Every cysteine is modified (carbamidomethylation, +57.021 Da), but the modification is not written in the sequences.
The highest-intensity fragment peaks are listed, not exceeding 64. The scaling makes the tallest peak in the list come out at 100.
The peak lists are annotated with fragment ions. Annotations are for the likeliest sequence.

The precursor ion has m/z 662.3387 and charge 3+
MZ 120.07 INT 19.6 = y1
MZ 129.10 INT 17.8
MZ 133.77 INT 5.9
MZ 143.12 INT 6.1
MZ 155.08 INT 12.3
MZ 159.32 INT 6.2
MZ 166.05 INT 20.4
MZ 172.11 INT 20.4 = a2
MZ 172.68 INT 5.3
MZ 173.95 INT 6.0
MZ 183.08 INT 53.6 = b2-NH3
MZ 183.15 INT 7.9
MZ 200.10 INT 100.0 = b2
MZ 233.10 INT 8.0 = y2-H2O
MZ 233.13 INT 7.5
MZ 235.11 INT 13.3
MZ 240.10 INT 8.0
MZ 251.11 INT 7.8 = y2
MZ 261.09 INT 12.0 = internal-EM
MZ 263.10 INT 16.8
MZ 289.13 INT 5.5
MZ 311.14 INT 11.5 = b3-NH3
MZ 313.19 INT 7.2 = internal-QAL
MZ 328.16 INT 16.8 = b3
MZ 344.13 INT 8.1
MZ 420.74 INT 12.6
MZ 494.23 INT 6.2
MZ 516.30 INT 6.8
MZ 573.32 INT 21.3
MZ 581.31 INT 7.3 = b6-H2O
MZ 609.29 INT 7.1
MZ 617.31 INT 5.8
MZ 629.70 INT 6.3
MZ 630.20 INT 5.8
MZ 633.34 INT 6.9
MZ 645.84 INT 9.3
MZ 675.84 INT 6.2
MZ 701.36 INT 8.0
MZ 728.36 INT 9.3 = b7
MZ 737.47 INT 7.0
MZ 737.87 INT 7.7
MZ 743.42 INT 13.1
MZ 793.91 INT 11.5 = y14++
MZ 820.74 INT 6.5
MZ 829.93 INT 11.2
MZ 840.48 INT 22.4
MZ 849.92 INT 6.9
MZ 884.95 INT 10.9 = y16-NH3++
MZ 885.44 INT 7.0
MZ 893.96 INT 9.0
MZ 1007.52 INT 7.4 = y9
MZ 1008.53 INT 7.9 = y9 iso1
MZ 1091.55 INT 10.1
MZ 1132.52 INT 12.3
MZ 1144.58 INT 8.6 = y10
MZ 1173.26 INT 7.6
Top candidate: AQQALSELHTVEKAVEMT, 90%
PTMs: none | Chemical formula: C84H141N23O30S | Monoisotopic mass: 1983.9935 Da | Measured neutral mass: 1983.994 Da | Specificity: one end was not made by the enzyme | Stretches of unproven order: A1-Q2, L5-E7, T10-E16

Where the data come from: Digestion was done with Asp-N. Mass spectrometer Orbitrap Exploris 480, fragmentation HCD.